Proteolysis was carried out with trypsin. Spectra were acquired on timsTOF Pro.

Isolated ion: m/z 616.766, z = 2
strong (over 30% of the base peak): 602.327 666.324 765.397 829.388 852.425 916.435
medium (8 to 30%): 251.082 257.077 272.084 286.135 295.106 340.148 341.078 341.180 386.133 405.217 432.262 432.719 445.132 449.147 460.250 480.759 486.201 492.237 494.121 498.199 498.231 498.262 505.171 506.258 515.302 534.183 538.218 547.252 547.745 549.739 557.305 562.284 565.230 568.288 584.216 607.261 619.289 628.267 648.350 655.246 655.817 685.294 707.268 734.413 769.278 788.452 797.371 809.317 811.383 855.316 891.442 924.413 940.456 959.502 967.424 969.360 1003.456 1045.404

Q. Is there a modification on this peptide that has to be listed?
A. Yes. On the peptide: oxidation on M8.

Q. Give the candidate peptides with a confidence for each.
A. GGDSSYSM[Oxidation]WVK
ID confidence: 0.99

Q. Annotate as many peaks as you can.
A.
666.32 → y5
916.44 → y7
829.39 → y6
852.43 → y7-CH4SO
602.33 → y5-CH4SO
765.40 → y6-CH4SO
584.22 → int. YSM[Oxidation]W
386.13 → b5-H2O
1003.46 → y8
432.26 → y3
811.38 → y6-H2O
515.30 → y4-CH4SO

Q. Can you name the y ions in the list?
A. y3, y5, y6, y7 and y8.